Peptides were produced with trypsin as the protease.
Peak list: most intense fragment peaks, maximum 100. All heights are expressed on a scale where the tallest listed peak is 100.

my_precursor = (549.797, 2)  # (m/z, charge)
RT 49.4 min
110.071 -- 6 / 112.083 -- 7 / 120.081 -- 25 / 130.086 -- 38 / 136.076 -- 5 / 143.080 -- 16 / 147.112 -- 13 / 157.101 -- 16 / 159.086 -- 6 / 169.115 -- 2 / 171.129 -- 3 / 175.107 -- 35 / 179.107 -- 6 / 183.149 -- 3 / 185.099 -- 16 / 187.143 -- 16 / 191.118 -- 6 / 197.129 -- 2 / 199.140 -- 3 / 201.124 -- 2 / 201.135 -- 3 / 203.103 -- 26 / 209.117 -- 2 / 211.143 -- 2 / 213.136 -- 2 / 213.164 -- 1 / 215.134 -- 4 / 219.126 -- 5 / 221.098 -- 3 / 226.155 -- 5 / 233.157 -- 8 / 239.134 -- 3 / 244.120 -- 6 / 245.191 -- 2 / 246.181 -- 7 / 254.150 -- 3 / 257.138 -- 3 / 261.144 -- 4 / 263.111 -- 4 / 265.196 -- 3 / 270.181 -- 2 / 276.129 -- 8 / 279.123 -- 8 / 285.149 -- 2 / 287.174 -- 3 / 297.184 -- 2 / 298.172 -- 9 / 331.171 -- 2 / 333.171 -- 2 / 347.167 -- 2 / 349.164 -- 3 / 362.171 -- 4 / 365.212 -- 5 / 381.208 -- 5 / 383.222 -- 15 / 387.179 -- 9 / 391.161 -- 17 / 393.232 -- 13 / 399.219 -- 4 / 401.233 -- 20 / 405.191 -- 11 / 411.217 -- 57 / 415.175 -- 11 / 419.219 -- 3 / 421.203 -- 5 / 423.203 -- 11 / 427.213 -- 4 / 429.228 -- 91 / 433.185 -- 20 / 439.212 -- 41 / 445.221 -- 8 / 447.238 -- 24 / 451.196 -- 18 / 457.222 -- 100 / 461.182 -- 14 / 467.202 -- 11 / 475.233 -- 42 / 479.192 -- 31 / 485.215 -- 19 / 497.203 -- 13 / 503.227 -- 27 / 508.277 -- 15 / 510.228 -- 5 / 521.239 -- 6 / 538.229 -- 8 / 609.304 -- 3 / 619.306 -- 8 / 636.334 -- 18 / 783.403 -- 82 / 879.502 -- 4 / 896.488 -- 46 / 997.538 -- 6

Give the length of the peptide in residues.
It contains 9 residues.

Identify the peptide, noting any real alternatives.
  TTIFQDFVK	very high, 99%

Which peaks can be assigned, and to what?
147.112 [y1+], 246.181 [y2+], 508.277 [y4+], 636.334 [y5+], 783.403 [y6+], 896.488 [y7+], 997.538 [y8+], 203.103 [b2+], 130.086 [y1-NH3+], 619.306 [y5-NH3+], 175.107 [a2+], 362.171 [int(DFV)], 391.161 [int(FQD)], 538.229 [int(FQDF)], 120.081 [F immonium]